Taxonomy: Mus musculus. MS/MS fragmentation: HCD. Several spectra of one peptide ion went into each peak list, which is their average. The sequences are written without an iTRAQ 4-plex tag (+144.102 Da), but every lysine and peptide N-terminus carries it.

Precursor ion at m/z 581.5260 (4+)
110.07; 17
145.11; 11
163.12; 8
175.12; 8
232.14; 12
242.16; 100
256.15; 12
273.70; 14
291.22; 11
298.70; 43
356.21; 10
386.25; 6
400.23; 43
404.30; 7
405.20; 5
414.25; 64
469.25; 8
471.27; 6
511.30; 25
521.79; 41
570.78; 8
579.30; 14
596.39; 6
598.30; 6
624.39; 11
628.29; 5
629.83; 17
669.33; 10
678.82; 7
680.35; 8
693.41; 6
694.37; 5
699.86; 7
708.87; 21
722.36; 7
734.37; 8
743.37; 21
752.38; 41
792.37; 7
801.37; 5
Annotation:
m/z 175.12: y1+ +R
m/z 400.23: y4+ +PAG
m/z 570.78: y9++
m/z 628.29: y10++ +D
m/z 678.82: y11++ +T
m/z 801.37: y14++ +SGT
m/z 232.14: b1+ +S
m/z 722.36: b5+
m/z 469.25: y5-H3PO4+
m/z 598.30: y6-H3PO4+
m/z 669.33: y7-H3PO4+
m/z 471.27: y8-H3PO4++
m/z 521.79: y9-H3PO4++
m/z 579.30: y10-H3PO4++
m/z 629.83: y11-H3PO4++
m/z 680.35: y12-H3PO4++
m/z 708.87: y13-H3PO4++
m/z 752.38: y14-H3PO4++
m/z 792.37: y14-H2O++
m/z 414.25: b3-H3PO4+
m/z 511.30: b4-H3PO4+
m/z 624.39: b5-H3PO4+
m/z 694.37: a5+
m/z 145.11: cleaved tag
Possible peptides:
1) SLS[Phospho]PLSGTTDTKAES[Phospho]PAGR - likely, 80%
2) S[Phospho]LSPLSGTTDTKAES[Phospho]PAGR - long shot, 15%